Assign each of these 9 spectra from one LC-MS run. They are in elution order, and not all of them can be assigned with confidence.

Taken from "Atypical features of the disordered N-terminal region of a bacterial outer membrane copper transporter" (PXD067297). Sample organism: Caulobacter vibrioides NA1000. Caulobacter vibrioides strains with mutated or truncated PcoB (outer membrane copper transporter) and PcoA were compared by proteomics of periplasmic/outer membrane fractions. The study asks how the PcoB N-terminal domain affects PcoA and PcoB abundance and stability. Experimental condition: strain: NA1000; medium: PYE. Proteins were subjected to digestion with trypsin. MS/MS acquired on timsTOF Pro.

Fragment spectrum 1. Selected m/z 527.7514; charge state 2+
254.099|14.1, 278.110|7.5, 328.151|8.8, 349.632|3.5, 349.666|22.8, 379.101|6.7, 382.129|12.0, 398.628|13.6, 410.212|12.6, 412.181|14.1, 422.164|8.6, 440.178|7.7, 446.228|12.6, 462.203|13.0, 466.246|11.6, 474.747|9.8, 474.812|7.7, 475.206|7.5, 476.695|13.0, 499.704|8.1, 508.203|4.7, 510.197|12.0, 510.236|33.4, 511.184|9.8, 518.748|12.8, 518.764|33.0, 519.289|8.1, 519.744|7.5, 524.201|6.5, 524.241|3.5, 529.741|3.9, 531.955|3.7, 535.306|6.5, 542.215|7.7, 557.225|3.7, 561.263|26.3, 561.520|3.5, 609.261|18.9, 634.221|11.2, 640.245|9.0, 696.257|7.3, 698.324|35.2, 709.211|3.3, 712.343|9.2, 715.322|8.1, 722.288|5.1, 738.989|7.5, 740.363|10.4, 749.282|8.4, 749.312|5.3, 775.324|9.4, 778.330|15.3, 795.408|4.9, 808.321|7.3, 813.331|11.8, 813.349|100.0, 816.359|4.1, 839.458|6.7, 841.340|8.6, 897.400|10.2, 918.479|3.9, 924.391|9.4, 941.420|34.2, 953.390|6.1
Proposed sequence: LQDHDEAAR, probability 99%
PTMs: none
From protein: Oxacillin resistance-associated protein fmtC (CCNA_02127, A0A0H3C9V2)
Protein's organism: Caulobacter vibrioides
Neutral mass: 1053.488 Da
Fragment annotation: y6 2+ 349.67; y4 446.23; y8-H2O 2+ 462.20; p-H2O 2+ 518.75; y5 561.26; b5 609.26; y6 698.32; y7 813.35; y8-NH3 924.39; y8 941.42

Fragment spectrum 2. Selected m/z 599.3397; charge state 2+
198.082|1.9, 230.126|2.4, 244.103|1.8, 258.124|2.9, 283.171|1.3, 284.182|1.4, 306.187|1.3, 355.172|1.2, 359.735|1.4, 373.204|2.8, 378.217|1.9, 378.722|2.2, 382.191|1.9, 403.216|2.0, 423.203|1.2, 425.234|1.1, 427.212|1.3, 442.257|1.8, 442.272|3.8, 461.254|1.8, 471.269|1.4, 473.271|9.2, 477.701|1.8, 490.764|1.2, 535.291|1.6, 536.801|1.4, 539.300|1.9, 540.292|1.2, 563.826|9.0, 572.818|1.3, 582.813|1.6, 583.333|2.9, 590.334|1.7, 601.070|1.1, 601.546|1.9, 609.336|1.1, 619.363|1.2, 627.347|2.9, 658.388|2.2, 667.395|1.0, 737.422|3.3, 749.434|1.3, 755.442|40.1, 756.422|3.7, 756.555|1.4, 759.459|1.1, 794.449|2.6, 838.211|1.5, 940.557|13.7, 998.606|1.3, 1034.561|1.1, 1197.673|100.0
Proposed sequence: AWGKPGKPASAK, probability 99%
PTMs: none
From protein: Periplasmic protein (CCNA_03156, A0A0H3CCI1)
Protein's organism: Caulobacter vibrioides
Neutral mass: 1196.665 Da
Fragment annotation: a2 230.13; b2 258.12; y9 2+ 442.27; y5 473.27; b10 2+ 490.76; b5 540.29; y11 2+ 563.83; p-H2O 2+ 590.33; y7 658.39; y8 755.44; y10 940.56; p 1197.67

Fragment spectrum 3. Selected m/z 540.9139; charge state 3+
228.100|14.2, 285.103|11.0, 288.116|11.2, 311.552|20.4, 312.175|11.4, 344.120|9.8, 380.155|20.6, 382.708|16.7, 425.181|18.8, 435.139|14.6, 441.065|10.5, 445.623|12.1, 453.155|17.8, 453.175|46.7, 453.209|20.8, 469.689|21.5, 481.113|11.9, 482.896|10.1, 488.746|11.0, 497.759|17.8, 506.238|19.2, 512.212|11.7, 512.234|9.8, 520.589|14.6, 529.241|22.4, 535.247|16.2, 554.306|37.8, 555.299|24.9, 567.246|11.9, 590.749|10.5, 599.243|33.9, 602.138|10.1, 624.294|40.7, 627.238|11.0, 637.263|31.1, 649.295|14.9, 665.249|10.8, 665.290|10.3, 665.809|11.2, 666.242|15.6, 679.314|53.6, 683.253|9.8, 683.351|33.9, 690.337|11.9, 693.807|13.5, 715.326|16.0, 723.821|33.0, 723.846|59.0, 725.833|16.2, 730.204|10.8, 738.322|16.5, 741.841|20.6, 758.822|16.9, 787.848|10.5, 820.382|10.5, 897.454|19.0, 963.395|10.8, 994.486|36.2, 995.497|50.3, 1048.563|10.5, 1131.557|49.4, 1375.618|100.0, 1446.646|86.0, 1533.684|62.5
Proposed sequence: SSAEDHPDVEELHR, probability 99%
PTMs: none
From protein: Ferric uptake regulation protein (fur, A0A0H3C2M1)
Protein's organism: Caulobacter vibrioides
Neutral mass: 1619.720 Da
Fragment annotation: b3-H2O 228.10; y2 312.18; y6-H2O 2+ 382.71; AEDH internal 453.18; b9 2+ 469.69; y12 3+ 482.90; y8-H2O 2+ 488.75; y8 2+ 497.76; p-NH3 3+ 535.25; y4 554.31; a6 599.24; b6 627.24; y11-H2O 2+ 679.31; y5 683.35; y12-NH3 2+ 715.33; b13 2+ 723.82; y12 2+ 723.85; y13-NH3 2+ 758.82; y7 897.45; y8 994.49; y9 1131.56; y11 1375.62; y12 1446.65; y13 1533.68

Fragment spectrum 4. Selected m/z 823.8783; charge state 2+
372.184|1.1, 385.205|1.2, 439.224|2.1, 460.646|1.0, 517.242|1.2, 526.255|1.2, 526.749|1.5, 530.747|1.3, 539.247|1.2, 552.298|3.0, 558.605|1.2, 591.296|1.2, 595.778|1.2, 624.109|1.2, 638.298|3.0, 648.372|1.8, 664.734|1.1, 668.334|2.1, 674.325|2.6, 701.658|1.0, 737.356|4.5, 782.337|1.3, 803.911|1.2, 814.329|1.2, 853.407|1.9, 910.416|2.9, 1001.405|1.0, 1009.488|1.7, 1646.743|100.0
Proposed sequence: TAAGAEHVGADDLYEK, probability 85%
PTMs: none
From protein: Large ribosomal subunit protein uL1 (rplA, B8H0P3)
Protein's organism: Caulobacter vibrioides
Neutral mass: 1645.742 Da
Fragment annotation: b5 372.18; y3 439.22; y4 552.30; b13-H2O 2+ 595.78; b7 638.30; b8 737.36; y7 853.41; y8 910.42; y9 1009.49

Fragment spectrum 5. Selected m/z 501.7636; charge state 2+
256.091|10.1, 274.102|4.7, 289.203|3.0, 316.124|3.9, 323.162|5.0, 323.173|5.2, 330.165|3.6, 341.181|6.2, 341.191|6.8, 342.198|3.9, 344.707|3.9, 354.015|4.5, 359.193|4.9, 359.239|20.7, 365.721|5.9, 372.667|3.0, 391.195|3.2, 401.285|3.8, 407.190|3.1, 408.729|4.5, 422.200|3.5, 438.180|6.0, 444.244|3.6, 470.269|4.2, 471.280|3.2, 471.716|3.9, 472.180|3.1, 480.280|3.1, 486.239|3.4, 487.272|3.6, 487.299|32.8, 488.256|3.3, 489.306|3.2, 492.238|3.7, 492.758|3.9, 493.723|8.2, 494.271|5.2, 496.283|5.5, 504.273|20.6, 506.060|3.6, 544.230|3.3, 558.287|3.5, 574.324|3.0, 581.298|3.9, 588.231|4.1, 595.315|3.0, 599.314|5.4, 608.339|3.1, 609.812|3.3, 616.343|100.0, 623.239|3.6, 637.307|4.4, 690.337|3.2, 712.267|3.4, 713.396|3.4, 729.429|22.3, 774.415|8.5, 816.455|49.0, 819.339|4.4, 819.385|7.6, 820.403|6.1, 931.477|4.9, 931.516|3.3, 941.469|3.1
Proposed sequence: ADSIEQALR, probability 99%
PTMs: none
From protein: UvrABC system protein A (uvrA, A0A0H3CB72)
Protein's organism: Caulobacter vibrioides
Neutral mass: 1001.513 Da
Fragment annotation: b3-H2O 256.09; b3 274.10; SIE internal 330.17; y3 359.24; y7 2+ 408.73; y4-NH3 470.27; y4 487.30; p-H2O 2+ 492.76; y5-NH3 599.31; y5 616.34; y6 729.43; y7 816.46; y8 931.48

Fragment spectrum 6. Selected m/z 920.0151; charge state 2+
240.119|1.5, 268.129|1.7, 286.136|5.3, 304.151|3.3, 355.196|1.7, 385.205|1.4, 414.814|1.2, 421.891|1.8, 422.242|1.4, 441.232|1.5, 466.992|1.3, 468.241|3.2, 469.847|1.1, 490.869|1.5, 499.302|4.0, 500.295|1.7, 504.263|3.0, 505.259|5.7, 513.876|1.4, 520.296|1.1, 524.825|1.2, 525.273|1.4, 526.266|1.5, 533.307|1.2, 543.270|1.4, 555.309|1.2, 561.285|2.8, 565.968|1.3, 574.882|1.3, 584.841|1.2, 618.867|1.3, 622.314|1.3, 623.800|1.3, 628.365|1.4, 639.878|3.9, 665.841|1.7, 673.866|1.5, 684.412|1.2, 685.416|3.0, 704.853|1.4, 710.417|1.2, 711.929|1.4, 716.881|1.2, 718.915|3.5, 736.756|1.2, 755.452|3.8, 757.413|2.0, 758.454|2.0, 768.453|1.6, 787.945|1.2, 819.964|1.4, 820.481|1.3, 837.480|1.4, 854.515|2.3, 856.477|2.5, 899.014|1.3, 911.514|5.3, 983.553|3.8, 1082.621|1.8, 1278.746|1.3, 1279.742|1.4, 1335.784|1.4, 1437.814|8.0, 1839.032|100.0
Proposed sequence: TTTVTGPVVEVAGKPQVR, probability 99%
PTMs: none
From protein: Cell division protein DipM (dipM, A0A0H3C9Q9)
Protein's organism: Caulobacter vibrioides
Neutral mass: 1838.016 Da
Fragment annotation: b3-H2O 286.14; b3 304.15; VTGP internal 355.20; b4-H2O 385.21; y4 499.30; b5 504.26; y10-NH3 2+ 533.31; b6-H2O 543.27; b6 561.29; y12 2+ 639.88; y6 684.41; y14 2+ 718.92; y7 755.45; b8 757.41; y15 2+ 768.45; y8-NH3 837.48; y8 854.52; b9 856.48; p-NH3 2+ 911.51; y9 983.55; y10 1082.62; y12 1278.75; y12 M+1 1279.74; y13 1335.78; b15 1437.81; p 1839.03

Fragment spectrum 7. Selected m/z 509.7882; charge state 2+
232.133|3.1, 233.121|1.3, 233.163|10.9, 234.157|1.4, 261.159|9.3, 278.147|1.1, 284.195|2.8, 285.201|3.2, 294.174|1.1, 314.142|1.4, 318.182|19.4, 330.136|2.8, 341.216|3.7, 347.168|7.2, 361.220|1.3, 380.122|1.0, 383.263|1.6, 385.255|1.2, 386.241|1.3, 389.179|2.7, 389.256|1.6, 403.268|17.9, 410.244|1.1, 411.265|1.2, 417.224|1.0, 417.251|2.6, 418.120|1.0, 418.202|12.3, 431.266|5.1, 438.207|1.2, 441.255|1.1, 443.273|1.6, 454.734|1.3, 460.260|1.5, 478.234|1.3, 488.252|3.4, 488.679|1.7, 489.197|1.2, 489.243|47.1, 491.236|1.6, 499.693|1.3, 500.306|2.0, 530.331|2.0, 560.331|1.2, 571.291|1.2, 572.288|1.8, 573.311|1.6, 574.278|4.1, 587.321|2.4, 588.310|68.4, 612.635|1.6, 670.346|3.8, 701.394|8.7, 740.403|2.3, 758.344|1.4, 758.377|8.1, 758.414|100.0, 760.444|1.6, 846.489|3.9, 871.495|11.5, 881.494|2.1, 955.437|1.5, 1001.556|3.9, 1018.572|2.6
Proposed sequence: FLGLVAAN(+0.98)GR, probability 90%
PTMs: deamidation on N8
From protein: ATP synthase subunit delta (atpH, B8H5I3)
Protein's organism: Caulobacter vibrioides
Neutral mass: 1017.562 Da
Fragment annotation: a2 233.16; b2 261.16; LGL internal 284.20; b3 318.18; y3-NH3 330.14; GLVA internal 341.22; y3 347.17; LGLV internal 383.26; a4 403.27; y4 418.20; b4 431.27; y5 489.24; b5 530.33; y6-NH3 571.29; y6 588.31; y7 701.39; y8 758.41; y9 871.50; p 1018.57

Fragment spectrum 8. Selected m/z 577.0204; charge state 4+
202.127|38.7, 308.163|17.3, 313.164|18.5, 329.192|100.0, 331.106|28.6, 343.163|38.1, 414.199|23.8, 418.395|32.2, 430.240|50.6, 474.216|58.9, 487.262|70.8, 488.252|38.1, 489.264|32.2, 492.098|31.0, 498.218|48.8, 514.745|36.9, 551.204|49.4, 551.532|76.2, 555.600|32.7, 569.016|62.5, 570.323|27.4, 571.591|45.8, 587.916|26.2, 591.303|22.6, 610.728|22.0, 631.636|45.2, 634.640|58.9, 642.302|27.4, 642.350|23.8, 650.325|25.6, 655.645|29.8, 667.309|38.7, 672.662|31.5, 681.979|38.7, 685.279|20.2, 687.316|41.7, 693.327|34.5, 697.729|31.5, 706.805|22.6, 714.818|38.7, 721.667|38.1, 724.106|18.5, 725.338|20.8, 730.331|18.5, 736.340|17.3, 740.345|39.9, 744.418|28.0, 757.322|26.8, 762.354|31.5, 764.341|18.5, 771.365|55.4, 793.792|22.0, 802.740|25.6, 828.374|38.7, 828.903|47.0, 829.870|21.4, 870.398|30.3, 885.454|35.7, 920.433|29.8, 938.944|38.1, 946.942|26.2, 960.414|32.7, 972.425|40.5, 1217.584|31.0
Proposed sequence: VENALDKDYQTILNYGTPGR with a calcium ion in place of two protons (+37.947 Da); the site is not settled, probability 40%
Neutral mass: 2304.052 Da
Fragment annotation: y3 329.19; b3 343.16; b4 414.20; y4 430.24; y5 487.26; b6 642.30; y6 650.33; b12 2+ 714.82; b13-H2O 2+ 762.35; b13 2+ 771.37; b14 2+ 828.37

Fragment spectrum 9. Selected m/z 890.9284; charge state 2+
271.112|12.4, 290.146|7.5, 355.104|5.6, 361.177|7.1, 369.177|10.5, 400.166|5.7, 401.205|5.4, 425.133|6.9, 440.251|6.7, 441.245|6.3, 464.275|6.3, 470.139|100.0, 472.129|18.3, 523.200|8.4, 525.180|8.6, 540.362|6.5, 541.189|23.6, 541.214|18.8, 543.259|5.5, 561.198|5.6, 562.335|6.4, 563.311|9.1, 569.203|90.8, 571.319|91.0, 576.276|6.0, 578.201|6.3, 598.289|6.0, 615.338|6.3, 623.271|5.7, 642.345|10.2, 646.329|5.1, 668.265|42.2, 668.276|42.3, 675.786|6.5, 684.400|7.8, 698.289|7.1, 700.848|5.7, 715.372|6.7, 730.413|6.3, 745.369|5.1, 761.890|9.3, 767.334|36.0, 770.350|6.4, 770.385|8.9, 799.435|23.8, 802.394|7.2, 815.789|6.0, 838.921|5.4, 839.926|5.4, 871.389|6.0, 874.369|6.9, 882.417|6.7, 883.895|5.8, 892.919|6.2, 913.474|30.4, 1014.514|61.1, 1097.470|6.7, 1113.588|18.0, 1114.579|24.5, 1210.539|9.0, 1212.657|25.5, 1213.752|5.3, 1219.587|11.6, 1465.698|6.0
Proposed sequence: C(+39.99)GPGDVVVTNDIPLADR, probability 70%
Neutral mass: 1779.842 Da
Fragment annotation: y2 290.15; b4 355.10; y3 361.18; PGDV internal 369.18; b5 470.14; b6 569.20; y5 571.32; b7 668.28; y6 684.40; b8 767.33; y7 799.44; p-NH3 2+ 882.42; y8 913.47; y9 1014.51; b11 1097.47; y10 1113.59; b12 1210.54; y11 1212.66